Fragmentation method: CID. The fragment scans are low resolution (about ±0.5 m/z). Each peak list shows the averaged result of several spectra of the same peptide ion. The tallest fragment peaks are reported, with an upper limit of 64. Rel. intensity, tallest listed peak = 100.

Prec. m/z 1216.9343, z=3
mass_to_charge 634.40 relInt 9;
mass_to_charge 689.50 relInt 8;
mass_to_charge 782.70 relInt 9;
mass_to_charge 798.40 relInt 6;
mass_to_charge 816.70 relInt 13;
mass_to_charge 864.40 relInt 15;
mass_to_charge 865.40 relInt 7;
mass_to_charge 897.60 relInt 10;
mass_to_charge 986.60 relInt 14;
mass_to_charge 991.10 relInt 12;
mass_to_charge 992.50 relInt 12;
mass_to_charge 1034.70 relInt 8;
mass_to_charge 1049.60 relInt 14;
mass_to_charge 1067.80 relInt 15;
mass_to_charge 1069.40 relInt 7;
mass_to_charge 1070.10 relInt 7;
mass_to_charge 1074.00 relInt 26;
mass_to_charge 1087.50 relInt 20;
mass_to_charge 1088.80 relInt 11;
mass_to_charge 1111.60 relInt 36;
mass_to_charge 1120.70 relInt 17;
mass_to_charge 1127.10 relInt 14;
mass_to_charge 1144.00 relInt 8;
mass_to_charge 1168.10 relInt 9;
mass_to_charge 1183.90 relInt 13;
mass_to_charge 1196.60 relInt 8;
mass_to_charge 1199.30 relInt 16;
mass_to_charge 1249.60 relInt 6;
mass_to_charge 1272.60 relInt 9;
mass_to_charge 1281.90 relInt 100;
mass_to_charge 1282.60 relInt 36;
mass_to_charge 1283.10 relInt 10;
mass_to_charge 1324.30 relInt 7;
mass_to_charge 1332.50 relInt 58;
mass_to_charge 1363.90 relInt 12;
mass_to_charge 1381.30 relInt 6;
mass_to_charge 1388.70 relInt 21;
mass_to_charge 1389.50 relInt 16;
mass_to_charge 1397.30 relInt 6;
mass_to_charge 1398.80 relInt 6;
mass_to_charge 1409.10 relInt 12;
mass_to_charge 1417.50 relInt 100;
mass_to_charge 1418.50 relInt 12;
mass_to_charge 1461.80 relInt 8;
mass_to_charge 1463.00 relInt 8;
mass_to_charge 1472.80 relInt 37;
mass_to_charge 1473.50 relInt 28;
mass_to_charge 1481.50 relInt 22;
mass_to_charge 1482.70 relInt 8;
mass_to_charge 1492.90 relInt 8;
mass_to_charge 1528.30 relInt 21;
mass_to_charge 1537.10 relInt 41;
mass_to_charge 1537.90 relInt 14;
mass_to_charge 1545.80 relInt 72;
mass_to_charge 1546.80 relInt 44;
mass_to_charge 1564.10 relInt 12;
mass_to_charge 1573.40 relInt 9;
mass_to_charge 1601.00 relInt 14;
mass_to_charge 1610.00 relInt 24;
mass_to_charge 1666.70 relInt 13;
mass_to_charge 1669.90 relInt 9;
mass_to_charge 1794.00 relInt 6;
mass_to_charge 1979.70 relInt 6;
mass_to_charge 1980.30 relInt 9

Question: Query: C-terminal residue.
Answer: That is arginine (R).

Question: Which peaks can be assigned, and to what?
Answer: 634.40 = y5, 864.40 = y7 +TE, 992.50 = y8 +K, 1049.60 = y9 +G, 1120.70 = y10 +A, 1249.60 = y11 +E, 1363.90 = y12 +N, 1492.90 = y13 +E, 782.70 = y14++ +A, 1794.00 = y16 +TE, 897.60 = y16++, 1979.70 = y18 +GE, 1127.10 = y20++ +C[Carbamidomethyl]I, 1183.90 = y21++ +L, 1281.90 = y23++ +PV, 1332.50 = y24++ +T, 1388.70 = y25++ +L, 1417.50 = y26++ +G, 1481.50 = y27++ +Q, 1545.80 = y28++ +E, 1610.00 = y29++ +K, 1666.70 = y30++ +L, 1111.60 = y30+++, 1168.10 = y32+++ +AV, 986.60 = b9, 1087.50 = b10 +T, 1669.90 = b15, 1144.00 = b21++, 1272.60 = y23-H2O++, 1601.00 = y29-H2O++, 798.40 = b7-H2O, 1034.70 = b19-H2O++, 1070.10 = b20-H2O++, 865.40 = y7 isotope

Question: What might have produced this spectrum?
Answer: FAVLKEQGLTPVLC[Carbamidomethyl]IGETEAENEAGKTEEVC[Carbamidomethyl]AR (0.99)